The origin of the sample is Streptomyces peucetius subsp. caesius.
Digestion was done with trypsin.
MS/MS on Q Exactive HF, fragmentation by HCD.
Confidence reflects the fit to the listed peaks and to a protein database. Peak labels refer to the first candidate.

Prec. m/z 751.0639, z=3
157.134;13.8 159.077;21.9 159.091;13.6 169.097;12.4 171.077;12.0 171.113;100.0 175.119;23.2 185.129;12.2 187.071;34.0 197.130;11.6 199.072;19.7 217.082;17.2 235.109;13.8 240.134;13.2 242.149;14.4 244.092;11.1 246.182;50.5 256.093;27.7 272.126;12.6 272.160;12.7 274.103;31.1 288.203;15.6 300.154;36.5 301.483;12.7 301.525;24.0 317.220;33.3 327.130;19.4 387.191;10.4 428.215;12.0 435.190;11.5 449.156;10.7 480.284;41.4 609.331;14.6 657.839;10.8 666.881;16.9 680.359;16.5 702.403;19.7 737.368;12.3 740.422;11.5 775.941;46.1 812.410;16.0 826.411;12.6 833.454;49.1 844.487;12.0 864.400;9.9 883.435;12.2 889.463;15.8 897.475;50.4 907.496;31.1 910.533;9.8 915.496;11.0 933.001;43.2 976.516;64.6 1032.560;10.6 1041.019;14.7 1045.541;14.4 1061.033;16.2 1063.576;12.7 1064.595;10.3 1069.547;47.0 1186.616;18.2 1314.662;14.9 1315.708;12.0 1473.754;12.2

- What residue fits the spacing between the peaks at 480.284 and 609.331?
  The gap equals 129.047 and corresponds to glutamate (E), which has a residue mass of 129.043.

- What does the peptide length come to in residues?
  A total of 22 residues.

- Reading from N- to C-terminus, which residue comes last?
  The residue is lysine (K).

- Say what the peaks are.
  246.182 -> y2 +VK, 317.220 -> y3 +A, 480.284 -> y4 +Y, 609.331 -> y5 +E, 680.359 -> y6 +A, 907.496 -> y9 +GVA, 1063.576 -> y11 +GV, 666.881 -> y13 2+ +LR, 702.403 -> y14 2+ +A, 775.941 -> y15 2+ +F, 833.454 -> y16 2+ +D, 897.475 -> y17 2+ +Q, 933.001 -> y18 2+ +A, 976.516 -> y19 2+ +S, 1041.019 -> y20 2+ +E, 1069.547 -> y21 2+ +G, 171.113 -> b2 +LG, 300.154 -> b3 +E, 387.191 -> b4 +S, 889.463 -> y9-H2O, 1061.033 -> y21-NH3 2+, 272.160 -> a3, 157.134 -> AL-CO internal, 159.077 -> SA internal, 185.129 -> AL internal, 187.071 -> GE internal, 199.072 -> ES-H2O internal, 217.082 -> ES internal, 235.109 -> YA internal, 242.149 -> VAA internal, 244.092 -> QD internal, 256.093 -> GES-H2O internal, 272.126 -> AAE internal, 274.103 -> GES internal, 435.190 -> AAEY internal

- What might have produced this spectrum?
  LGESAQDFALRGVGVAAEYAVK - fairly high; or IGESAQDFALRGVGVAAEYAVK - very low
These differ only by I and L, which have the same mass.

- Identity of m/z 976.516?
  The m/z 976.516 peak is y19 2+, meaning the last 19 residues (SAQDFALRGVGVAAEYAVK), charge 2+.

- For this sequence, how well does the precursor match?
  The computed m/z is 751.0621; the error is therefore +2.4 ppm.

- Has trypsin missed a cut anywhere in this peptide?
  The enzyme failed to cut after R11, giving a count of 1.